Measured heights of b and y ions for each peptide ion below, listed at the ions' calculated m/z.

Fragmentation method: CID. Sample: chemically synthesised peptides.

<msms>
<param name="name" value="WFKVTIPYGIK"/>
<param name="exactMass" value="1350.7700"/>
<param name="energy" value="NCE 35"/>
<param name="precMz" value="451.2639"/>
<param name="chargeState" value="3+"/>
<moz>130.602 147.113 159.113 231.629 260.197 281.163 289.171 317.218 331.687 334.155 345.713 388.229 396.237 436.755 445.771 462.250 480.282 509.818 518.287 546.797 561.318 577.334 583.353 603.340 662.366 690.419 775.450 791.466 872.503 890.535 1092.588</moz>
<int>1 1 1 1 1 1 99 4 3 1 3 33 1 3 3 1 7 3 1 1 2 100 14 1 11 3 21 1 1 1 1</int>
<label>"y2^2" "y1" "y3^2" "b3^2" "y2" "b4^2" "y5^2" "y3" "b5^2" "b2" "y6^2" "b6^2" "y7^2" "b7^2" "y8^2" "b3" "y4" "y9^2" "b8^2" "b9^2" "b4" "y5" "y10^2" "b10^2" "b5" "y6" "b6" "y7" "b7" "y8" "b9"</label>
</msms>

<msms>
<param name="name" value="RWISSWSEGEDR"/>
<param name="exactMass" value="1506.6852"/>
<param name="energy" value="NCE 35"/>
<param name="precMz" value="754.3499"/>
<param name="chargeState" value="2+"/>
<moz>290.146 343.188 419.188 439.686 452.227 456.272 476.210 483.202 516.749 543.304 545.259 583.260 605.253 609.781 630.336 676.299 692.285 816.415 878.364 903.447 965.396 1032.490 1052.428 1089.511 1165.512 1218.554 1333.581 1351.591</moz>
<int>47 4 1 3 1 7 55 1 1 6 1 1 5 1 9 3 11 18 11 15 9 76 22 10 23 84 100 56</int>
<label>"y2" "b2" "y3" "y7^2" "b7^2" "b3" "y4" "y8^2" "b8^2" "b4" "b9^2" "y10^2" "y5" "b10^2" "b5" "y11^2" "y6" "b6" "y7" "b7" "y8" "b8" "y9" "b9" "y10" "b10" "b11" "y11"</label>
</msms>

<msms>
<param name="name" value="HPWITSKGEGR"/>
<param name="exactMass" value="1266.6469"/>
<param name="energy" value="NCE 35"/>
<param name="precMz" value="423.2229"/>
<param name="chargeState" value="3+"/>
<moz>175.119 181.095 211.103 232.140 235.119 273.653 317.169 318.169 361.183 361.685 425.732 454.243 518.764 534.282 546.299 547.275 565.801 633.331 635.330 722.362 734.379 847.463</moz>
<int>5 1 1 14 17 4 4 1 6 6 1 1 8 8 10 6 100 4 4 3 3 3</int>
<label>"y1" "y3^2" "b3^2" "y2" "b2" "y5^2" "y6^2" "b5^2" "y3" "b6^2" "b7^2" "b8^2" "b9^2" "b4" "y5" "b10^2" "y10^2" "y6" "b5" "b6" "y7" "y8"</label>
</msms>

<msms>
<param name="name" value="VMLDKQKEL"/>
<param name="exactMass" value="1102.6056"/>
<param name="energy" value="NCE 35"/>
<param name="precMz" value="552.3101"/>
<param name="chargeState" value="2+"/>
<moz>231.116 259.153 261.145 294.165 323.200 344.200 358.194 380.714 389.239 422.241 437.256 459.227 486.763 502.776 517.298 587.322 645.393 715.381 760.420 843.476 873.504 972.518 1004.544</moz>
<int>28 1 3 1 3 4 1 1 6 6 58 13 100 39 12 4 18 11 26 23 63 1 3</int>
<label>"b2" "y4^2" "y2" "b5^2" "y5^2" "b3" "b6^2" "y6^2" "y3" "b7^2" "y7^2" "b4" "b8^2" "y8^2" "y4" "b5" "y5" "b6" "y6" "b7" "y7" "b8" "y8"</label>
</msms>

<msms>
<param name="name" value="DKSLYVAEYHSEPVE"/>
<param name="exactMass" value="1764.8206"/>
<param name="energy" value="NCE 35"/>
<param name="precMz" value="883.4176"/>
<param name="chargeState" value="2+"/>
<moz>331.161 344.182 389.211 444.245 473.224 495.214 535.264 560.256 580.267 607.309 647.309 697.315 706.377 711.830 718.341 760.357 761.857 777.414 809.891 825.904 860.378 906.457 989.421 1060.458 1069.520 1159.527 1206.579 1293.611 1322.590 1422.654 1435.674 1522.706 1618.775</moz>
<int>3 30 1 5 3 1 2 4 2 17 4 23 29 29 12 26 10 24 100 44 57 18 27 61 14 33 18 10 28 77 7 13 1</int>
<label>"b3" "y3" "b7^2" "b4" "y4" "y8^2" "b9^2" "y5" "y10^2" "b5" "b11^2" "y6" "b6" "b12^2" "y12^2" "b13^2" "y13^2" "b7" "b14^2" "y14^2" "y7" "b8" "y8" "y9" "b9" "y10" "b10" "b11" "y11" "b12" "y12" "y13" "b14"</label>
</msms>

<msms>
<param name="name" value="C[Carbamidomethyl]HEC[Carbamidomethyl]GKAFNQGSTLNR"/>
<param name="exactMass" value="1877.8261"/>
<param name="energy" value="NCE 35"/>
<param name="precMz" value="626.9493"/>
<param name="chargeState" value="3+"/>
<moz>214.073 252.150 289.162 294.089 298.097 322.599 324.177 386.647 388.206 402.246 422.165 427.139 445.228 495.700 503.294 518.762 552.721 554.281 587.170 590.326 616.750 618.328 644.192 645.261 647.347 688.777 726.854 739.301 772.286 775.406 791.376 843.324 852.865 859.905 889.449 990.392 1036.517 1104.435 1107.554 1232.494 1292.671</moz>
<int>2 2 4 1 30 1 1 3 2 7 4 14 3 12 13 43 7 18 10 26 28 8 5 4 92 3 48 3 7 26 100 2 3 5 19 6 8 1 7 1 1</int>
<label>"b3^2" "y4^2" "y2" "b4^2" "b2" "b5^2" "y6^2" "b6^2" "y7^2" "y3" "b7^2" "b3" "y8^2" "b8^2" "y4" "y9^2" "b9^2" "y10^2" "b4" "y5" "b10^2" "y11^2" "b5" "b11^2" "y6" "b12^2" "y13^2" "b13^2" "b6" "y7" "y14^2" "b7" "b15^2" "y15^2" "y8" "b8" "y9" "b9" "y10" "b10" "y12"</label>
</msms>

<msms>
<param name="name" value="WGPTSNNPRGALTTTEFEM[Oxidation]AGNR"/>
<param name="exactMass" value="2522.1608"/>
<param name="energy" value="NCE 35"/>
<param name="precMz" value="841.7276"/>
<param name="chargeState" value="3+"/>
<moz>244.108 289.162 341.161 346.183 347.153 417.220 420.687 442.208 485.208 529.241 534.255 535.732 564.256 586.256 626.315 636.780 643.283 676.839 693.298 693.322 727.363 757.326 757.351 835.402 842.408 854.379 883.928 915.942 940.950 969.409 980.463 997.971 1010.480 1041.487 1053.981 1067.502 1070.457 1089.500 1092.011 1118.010 1138.539 1140.537 1169.048 1171.505 1175.032 1251.623 1272.552 1352.671 1385.637 1453.718 1456.674 1513.695 1554.766 1683.808 1830.877</moz>
<int>1 5 3 16 3 17 11 2 4 3 3 10 32 10 23 7 5 17 44 44 23 16 16 1 4 2 82 11 47 58 25 80 8 87 11 6 47 21 48 6 9 100 78 37 7 7 24 3 5 4 1 2 1 2 1</int>
<label>"b2" "y2" "b3" "y3" "y6^2" "y4" "y7^2" "b4" "y8^2" "b5" "b10^2" "y9^2" "y5" "y10^2" "b12^2" "y11^2" "b6" "b13^2" "y6" "y12^2" "b14^2" "b7" "y14^2" "y15^2" "b16^2" "b8" "y16^2" "b17^2" "y17^2" "y8" "b18^2" "y18^2" "b9" "y19^2" "b19^2" "b10" "y9" "b20^2" "y20^2" "b21^2" "b11" "y21^2" "y22^2" "y10" "b22^2" "b12" "y11" "b13" "y12" "b14" "y13" "y14" "b15" "b16" "b17"</label>
</msms>

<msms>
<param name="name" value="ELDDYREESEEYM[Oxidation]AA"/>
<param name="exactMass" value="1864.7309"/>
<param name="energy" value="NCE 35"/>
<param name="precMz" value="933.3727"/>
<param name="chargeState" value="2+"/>
<moz>308.127 358.161 461.201 471.191 473.188 569.238 600.233 615.751 633.760 636.251 697.282 698.281 729.276 754.796 779.813 792.352 812.309 816.308 853.330 888.849 921.395 945.351 1050.438 1074.393 1137.469 1230.494 1266.512 1393.558 1395.555 1508.585 1558.618 1623.612 1705.653 1736.696</moz>
<int>6 2 1 13 2 2 8 1 1 1 1 3 5 1 19 12 5 15 98 100 3 1 31 6 13 8 36 5 33 3 23 2 1 1</int>
<label>"y3" "b3" "b7^2" "y4" "b4" "b9^2" "y5" "y10^2" "b10^2" "b5" "y11^2" "b11^2" "y6" "y12^2" "b12^2" "b6" "y13^2" "y7" "b13^2" "b14^2" "b7" "y8" "b8" "y9" "b9" "y10" "b10" "y11" "b11" "y12" "b12" "y13" "b13" "y14"</label>
</msms>